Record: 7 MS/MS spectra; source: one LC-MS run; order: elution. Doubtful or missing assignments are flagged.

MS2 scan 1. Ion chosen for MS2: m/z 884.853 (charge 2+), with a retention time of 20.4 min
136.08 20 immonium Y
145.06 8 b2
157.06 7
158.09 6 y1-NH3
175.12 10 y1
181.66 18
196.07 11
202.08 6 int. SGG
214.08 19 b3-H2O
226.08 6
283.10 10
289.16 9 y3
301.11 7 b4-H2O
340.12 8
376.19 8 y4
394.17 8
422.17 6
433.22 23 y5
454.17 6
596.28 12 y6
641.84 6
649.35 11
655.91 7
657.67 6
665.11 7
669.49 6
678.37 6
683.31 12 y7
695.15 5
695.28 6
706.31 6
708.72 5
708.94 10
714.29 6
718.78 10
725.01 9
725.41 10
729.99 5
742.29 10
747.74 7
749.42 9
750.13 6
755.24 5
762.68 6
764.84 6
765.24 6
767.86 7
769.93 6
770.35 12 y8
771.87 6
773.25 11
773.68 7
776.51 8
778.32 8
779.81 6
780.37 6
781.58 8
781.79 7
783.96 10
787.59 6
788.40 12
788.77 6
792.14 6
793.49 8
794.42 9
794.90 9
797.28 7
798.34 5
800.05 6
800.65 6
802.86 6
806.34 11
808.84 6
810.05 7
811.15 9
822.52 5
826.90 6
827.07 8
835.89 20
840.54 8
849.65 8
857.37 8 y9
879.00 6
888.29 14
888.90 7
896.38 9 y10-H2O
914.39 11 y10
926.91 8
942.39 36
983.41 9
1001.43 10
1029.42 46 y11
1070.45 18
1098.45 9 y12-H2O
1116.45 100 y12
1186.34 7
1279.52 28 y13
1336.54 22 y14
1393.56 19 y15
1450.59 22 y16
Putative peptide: GSSSGGGYSS(fo)GSSSYGSGGR (55%) / GSSSGGGYS(fo)SGSSSYGSGGR (20%) / GSSSGGGYSSGS(fo)SSYGSGGR (5%) / another sequence or form (20%)
The fragments leave the site open.
Protein: Keratin, type II cytoskeletal 2 epidermal (KRT2, P35908)
Protein positions: 525-544

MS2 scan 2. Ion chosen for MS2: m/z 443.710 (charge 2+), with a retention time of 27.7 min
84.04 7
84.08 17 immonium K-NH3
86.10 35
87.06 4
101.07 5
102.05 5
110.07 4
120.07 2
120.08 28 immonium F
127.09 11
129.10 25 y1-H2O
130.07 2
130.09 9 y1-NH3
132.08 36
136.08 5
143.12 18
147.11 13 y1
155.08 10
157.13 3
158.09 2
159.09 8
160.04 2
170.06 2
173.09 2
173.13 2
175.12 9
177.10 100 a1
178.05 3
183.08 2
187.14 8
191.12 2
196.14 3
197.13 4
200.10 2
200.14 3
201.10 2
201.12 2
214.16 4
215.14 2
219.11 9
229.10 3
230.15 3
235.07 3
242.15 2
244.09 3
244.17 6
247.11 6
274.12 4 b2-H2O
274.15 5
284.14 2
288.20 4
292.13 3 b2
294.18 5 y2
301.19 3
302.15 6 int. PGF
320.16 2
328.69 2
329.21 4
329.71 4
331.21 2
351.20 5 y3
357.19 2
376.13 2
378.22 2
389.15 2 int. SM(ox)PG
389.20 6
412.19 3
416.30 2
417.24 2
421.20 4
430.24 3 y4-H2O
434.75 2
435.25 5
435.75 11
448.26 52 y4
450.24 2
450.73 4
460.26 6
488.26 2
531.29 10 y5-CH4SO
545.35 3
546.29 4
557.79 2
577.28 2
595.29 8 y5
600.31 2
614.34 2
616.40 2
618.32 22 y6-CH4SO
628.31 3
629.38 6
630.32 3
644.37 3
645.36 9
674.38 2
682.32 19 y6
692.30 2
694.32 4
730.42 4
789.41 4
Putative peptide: (cam)-FSM(ox)PGFK (85%) / another sequence or form (15%)
Modifications: carbamidomethylation on the N-terminus and oxidation on M3
Calculated mass: 885.4055 Da
Explained intensity: 46%
Bonds covered: 6 of 6
Protein: AHNAK nucleoprotein (Ahnak, E9Q616)
Residues whose order the peaks leave open: none

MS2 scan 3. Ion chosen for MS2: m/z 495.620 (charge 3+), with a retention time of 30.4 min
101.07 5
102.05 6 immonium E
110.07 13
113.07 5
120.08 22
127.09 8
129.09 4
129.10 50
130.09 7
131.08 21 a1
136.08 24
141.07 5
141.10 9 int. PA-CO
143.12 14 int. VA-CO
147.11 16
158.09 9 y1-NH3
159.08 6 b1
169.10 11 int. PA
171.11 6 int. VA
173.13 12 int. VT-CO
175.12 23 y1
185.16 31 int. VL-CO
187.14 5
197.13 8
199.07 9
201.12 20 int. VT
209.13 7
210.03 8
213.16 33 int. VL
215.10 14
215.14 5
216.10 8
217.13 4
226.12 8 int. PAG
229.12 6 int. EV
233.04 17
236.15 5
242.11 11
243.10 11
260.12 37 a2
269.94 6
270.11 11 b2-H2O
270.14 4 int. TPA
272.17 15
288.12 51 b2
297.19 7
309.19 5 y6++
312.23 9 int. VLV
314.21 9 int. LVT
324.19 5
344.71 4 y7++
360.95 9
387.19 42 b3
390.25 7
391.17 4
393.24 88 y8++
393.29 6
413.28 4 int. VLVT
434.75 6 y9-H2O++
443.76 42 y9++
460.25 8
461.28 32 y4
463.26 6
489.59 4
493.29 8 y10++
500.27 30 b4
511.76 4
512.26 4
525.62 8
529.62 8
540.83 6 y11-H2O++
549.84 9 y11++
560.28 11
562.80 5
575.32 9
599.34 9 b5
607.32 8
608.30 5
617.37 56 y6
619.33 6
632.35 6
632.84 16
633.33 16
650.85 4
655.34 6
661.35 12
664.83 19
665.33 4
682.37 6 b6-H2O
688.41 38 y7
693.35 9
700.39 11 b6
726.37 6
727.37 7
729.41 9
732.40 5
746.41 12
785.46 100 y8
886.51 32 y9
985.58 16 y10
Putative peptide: (cam)-TEVLVTPAGVASKR (75%) / TE(cam)VLVTPAGVASKR (10%) / another sequence or form (15%)
The fragments leave the site open.
Protein: Ladinin-1 (Lad1, P57016)
Protein positions: 440-453

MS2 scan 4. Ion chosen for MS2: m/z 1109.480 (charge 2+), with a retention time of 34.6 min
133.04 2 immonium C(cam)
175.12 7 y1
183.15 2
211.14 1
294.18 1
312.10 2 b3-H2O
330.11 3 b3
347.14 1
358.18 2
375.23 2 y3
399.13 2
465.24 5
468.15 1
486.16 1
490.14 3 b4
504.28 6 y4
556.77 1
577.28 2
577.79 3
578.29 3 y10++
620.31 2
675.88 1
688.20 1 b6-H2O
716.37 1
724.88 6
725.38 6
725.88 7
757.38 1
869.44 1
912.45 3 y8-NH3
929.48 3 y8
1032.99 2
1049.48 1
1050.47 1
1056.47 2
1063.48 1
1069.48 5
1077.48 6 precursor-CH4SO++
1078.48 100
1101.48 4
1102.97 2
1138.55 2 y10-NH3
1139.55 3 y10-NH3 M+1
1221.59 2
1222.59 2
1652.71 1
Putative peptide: C(pyrocam)SVC(cam)SEPIM(ox)PEPGRDETVR (35%) / another sequence or form (65%)

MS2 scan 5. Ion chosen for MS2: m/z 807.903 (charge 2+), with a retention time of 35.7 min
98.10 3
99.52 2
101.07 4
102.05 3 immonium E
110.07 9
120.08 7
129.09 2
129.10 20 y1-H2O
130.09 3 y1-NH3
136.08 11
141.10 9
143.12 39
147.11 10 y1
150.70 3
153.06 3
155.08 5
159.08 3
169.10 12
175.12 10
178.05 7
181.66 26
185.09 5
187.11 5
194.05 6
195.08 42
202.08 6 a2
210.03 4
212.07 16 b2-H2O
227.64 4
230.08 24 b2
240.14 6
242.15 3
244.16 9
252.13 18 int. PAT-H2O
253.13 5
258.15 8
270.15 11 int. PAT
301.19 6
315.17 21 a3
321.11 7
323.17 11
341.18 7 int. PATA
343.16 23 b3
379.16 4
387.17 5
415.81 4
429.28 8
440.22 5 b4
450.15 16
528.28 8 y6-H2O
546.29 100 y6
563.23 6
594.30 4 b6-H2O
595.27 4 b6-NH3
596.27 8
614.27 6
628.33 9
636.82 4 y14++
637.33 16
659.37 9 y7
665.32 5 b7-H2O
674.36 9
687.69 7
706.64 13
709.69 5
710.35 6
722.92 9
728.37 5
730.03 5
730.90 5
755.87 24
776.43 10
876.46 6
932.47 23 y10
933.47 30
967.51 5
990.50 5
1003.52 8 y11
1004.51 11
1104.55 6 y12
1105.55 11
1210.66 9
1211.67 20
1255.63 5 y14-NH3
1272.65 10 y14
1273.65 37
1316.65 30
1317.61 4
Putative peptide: (fo)-SNLPATAGSEIPGGSTK (80%) / S(fo)NLPATAGSEIPGGSTK (10%)
The fragments leave the site open.
Protein: Tight junction protein 2 (Tjp2, Q9Z0U1)
Protein positions: 994-1010

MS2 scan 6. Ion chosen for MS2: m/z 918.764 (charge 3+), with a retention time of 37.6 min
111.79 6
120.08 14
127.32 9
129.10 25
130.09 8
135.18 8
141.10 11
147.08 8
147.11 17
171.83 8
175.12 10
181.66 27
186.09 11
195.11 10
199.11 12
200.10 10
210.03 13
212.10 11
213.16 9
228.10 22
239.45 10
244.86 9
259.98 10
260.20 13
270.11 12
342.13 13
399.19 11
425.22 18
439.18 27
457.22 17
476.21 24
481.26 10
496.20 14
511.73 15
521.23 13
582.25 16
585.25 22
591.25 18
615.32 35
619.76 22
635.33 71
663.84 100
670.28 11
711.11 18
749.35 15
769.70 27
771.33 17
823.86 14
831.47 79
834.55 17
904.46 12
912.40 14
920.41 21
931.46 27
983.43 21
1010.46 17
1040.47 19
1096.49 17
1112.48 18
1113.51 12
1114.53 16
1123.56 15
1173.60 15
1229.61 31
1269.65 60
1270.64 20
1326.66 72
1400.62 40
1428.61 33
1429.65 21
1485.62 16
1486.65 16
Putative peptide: no confident match

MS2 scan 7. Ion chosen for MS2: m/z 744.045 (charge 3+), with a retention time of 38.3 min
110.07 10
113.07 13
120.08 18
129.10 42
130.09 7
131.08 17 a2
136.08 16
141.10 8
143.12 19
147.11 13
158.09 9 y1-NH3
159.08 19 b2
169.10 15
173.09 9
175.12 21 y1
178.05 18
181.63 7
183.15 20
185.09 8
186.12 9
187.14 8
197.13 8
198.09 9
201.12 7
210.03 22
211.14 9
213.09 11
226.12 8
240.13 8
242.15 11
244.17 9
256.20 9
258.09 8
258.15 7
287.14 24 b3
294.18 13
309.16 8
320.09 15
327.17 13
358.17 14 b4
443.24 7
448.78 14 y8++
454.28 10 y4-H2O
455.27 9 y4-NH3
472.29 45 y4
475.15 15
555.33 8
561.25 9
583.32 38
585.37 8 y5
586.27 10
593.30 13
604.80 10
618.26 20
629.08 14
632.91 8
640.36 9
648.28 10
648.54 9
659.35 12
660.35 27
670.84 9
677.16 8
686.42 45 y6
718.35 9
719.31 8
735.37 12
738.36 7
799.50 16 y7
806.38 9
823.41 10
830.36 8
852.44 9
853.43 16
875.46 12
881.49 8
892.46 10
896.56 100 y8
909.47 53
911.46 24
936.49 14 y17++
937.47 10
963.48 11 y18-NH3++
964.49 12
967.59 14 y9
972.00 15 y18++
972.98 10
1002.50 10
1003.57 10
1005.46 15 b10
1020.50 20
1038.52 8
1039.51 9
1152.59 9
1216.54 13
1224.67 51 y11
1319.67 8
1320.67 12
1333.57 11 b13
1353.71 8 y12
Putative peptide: SAQASSSEKEPC(cam)APLTIPSIR at M+1 (99%)
Modifications: carbamidomethylation on C12
Calculated mass: 2228.1107 Da
Explained intensity: 33%
Bonds covered: 12 of 20
Protein: Protein ITPRID2 (Itprid2, Q922B9)
Protein positions: 436-456
Residues whose order the peaks leave open: S1-A2, S5-K9, P11-C12, P18-I20

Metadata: Material from Mus musculus was analysed. Sample details: material: keratinocytes; genotype: Cre-inducible TurboID-MAP3K1 transgenic. The protease used was trypsin. MS/MS on Orbitrap Eclipse, fragmentation by HCD.